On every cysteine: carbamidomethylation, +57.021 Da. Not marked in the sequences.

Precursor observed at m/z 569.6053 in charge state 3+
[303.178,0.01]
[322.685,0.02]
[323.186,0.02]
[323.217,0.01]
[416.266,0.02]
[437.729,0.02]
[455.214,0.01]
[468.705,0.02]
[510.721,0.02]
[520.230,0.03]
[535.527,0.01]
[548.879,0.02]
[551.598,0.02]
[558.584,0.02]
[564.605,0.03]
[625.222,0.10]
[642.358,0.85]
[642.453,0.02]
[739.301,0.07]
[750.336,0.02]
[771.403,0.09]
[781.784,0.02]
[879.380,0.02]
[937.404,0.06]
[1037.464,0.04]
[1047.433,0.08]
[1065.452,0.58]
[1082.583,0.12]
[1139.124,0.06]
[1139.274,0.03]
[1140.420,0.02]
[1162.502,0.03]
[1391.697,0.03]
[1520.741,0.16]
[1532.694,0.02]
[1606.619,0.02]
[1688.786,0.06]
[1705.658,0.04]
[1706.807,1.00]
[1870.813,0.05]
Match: GEEGHDPK(+86.04)EPEQLR [probable, 90%]
Modifications: hydroxyisobutyrylation on K8 | Molecular formula: C71H111N21O28 | Matched intensity: 81% | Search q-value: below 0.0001
Assigned peaks: y3 416.266, y5 642.358, y6 771.403, y8 1082.583, y11 1391.697, y12 1520.741, b6 625.222, b8++ 468.705, b9 1065.452, b10 1162.502, b13 1532.694, b9-H2O 1047.433, a9 1037.464, precursor 1706.807

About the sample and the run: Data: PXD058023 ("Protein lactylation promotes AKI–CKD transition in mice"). Species sampled: Mus musculus. Sample details: material: kidney. Protease used: trypsin. Which instrument? timsTOF Pro. Processing: isotope clusters collapsed and converted to charge 1; other peaks left as measured.